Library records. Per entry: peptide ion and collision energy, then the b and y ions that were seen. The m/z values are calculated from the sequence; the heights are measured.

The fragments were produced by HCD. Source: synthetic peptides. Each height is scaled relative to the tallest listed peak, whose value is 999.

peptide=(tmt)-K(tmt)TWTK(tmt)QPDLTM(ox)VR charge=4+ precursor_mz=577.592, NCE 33
BEGIN PEAKS
175.119 , 300 y(1)
294.218 , 100 b(1)^2
344.742 , 50 b(2)^2
437.781 , 50 b(3)^2
444.958 , 50 b(5)^3
487.645 , 200 b(6)^3
488.305 , 100 b(4)^2
558.338 , 999 b(8)^3
596.033 , 50 b(9)^3
629.715 , 150 b(10)^3
635.354 , 100 y(5)
678.727 , 50 b(11)^3
711.750 , 50 b(12)^3
717.403 , 300 y(10)^2
847.434 , 50 y(7)
END PEAKS

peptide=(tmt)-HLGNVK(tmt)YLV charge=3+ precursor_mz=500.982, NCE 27
BEGIN PEAKS
118.086 , 29 y(1)
231.170 , 143 y(2)
269.171 , 57 b(3)^2
326.192 , 371 b(4)^2
367.229 , 114 b(1)
375.727 , 257 b(5)^2
394.234 , 57 y(3)
480.313 , 57 b(2)
537.335 , 57 b(3)
554.356 , 999 b(6)^2
635.887 , 656 b(7)^2
651.378 , 86 b(4)
692.429 , 114 b(8)^2
751.492 , 143 y(4)
END PEAKS

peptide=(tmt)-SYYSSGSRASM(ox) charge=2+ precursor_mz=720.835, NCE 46
BEGIN PEAKS
166.053 , 250 y(1)
253.085 , 130 y(2)
284.131 , 270 y(5)^2
317.202 , 839 b(1)
480.266 , 999 b(2)
559.277 , 210 b(8)^2
638.312 , 80 b(10)^2
643.329 , 829 b(3)
730.361 , 649 b(4)
817.393 , 320 b(5)
874.414 , 400 b(6)
961.446 , 350 b(7)
END PEAKS

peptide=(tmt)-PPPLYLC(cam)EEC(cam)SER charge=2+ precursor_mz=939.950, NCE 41
BEGIN PEAKS
175.119 , 999 y(1)
304.162 , 160 y(2)
327.223 , 280 b(1)
391.194 , 190 y(3)
424.276 , 80 b(2)
551.224 , 639 y(4)
634.413 , 509 b(4)
680.267 , 470 y(5)
797.476 , 440 b(5)
809.309 , 150 y(6)
910.560 , 160 b(6)
969.340 , 180 y(7)
1082.424 , 170 y(8)
1199.633 , 50 b(8)
1245.487 , 120 y(9)
1358.572 , 90 y(10)
1455.624 , 210 y(11)
1552.677 , 360 y(12)
END PEAKS

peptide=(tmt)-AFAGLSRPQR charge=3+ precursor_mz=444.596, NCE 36
BEGIN PEAKS
175.119 , 470 y(1)
200.619 , 70 y(3)^2
278.669 , 20 y(4)^2
301.207 , 230 b(1)
303.178 , 30 y(2)
322.185 , 40 y(5)^2
378.727 , 20 y(6)^2
400.230 , 619 y(3)
407.238 , 40 y(7)^2
442.757 , 70 y(8)^2
448.276 , 430 b(2)
466.779 , 150 b(7)^2
515.306 , 30 b(8)^2
516.291 , 230 y(9)^2
519.313 , 270 b(3)
556.331 , 20 y(4)
576.334 , 999 b(4)
579.335 , 160 b(9)^2
643.363 , 30 y(5)
689.418 , 160 b(5)
776.450 , 70 b(6)
813.469 , 40 y(7)
884.506 , 40 y(8)
1031.574 , 10 y(9)
END PEAKS

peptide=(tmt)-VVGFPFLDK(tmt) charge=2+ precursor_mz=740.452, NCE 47
BEGIN PEAKS
329.239 , 999 b(1)
376.276 , 709 y(1)
428.307 , 390 b(2)
485.328 , 709 b(3)
491.303 , 170 y(2)
604.387 , 490 y(3)
632.397 , 230 b(4)
729.450 , 20 b(5)
751.455 , 60 y(4)
848.508 , 220 y(5)
876.518 , 20 b(6)
995.576 , 10 y(6)
1052.598 , 20 y(7)
1104.629 , 10 b(8)
1151.666 , 10 y(8)
END PEAKS

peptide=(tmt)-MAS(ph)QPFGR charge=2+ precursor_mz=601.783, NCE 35
BEGIN PEAKS
175.119 , 999 y(1)
232.140 , 190 y(2)
361.211 , 719 b(1)
379.209 , 80 y(3)
432.248 , 509 b(2)
476.262 , 959 y(4)
604.320 , 519 y(5)
END PEAKS

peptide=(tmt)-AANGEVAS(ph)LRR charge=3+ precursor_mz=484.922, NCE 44
BEGIN PEAKS
166.114 , 60 y(2)^2
175.119 , 999 y(1)
222.656 , 80 y(3)^2
301.207 , 370 b(1)
331.220 , 40 y(2)
372.244 , 569 b(2)
486.287 , 450 b(3)
543.309 , 759 b(4)
672.351 , 609 b(5)
771.420 , 60 b(6)
END PEAKS

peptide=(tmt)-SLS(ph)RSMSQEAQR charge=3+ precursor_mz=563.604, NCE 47
BEGIN PEAKS
175.119 , 999 y(1)
303.178 , 90 y(2)
317.202 , 280 b(1)
374.215 , 340 y(3)
430.286 , 130 b(2)
486.233 , 40 b(6)^2
503.257 , 280 y(4)
597.285 , 20 b(3)
631.316 , 150 y(5)
718.348 , 400 y(6)
849.388 , 100 y(7)
936.420 , 140 y(8)
END PEAKS

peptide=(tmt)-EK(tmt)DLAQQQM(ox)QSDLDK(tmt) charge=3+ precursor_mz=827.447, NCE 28
BEGIN PEAKS
358.739 , 30 b(2)^2
359.213 , 60 b(1)
376.276 , 709 y(1)
416.252 , 709 b(3)^2
472.794 , 180 b(4)^2
491.303 , 310 y(2)
508.313 , 250 b(5)^2
572.342 , 519 b(6)^2
604.387 , 410 y(3)
636.372 , 539 b(7)^2
700.401 , 500 b(8)^2
716.471 , 40 b(2)
719.414 , 290 y(4)
773.919 , 90 b(9)^2
806.446 , 999 y(5)
831.498 , 300 b(3)
837.948 , 40 b(10)^2
881.464 , 20 b(11)^2
934.504 , 220 y(6)
938.977 , 40 b(12)^2
944.582 , 140 b(4)
1015.619 , 240 b(5)
1053.033 , 20 b(14)^2
1061.564 , 20 y(14)^2
1081.540 , 60 y(7)
1143.677 , 230 b(6)
1209.598 , 30 y(8)
1271.736 , 130 b(7)
1337.657 , 10 y(9)
1399.795 , 70 b(8)
END PEAKS

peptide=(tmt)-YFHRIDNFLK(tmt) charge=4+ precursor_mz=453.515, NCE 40
BEGIN PEAKS
278.492 , 20 b(4)^3
339.184 , 30 b(3)^2
354.529 , 100 b(6)^3
376.276 , 999 y(1)
393.234 , 120 b(1)
417.235 , 120 b(4)^2
473.777 , 20 b(5)^2
489.360 , 250 y(2)
531.290 , 599 b(6)^2
540.302 , 130 b(2)
588.312 , 490 b(7)^2
661.846 , 10 b(8)^2
677.361 , 50 b(3)
1175.616 , 10 b(7)
END PEAKS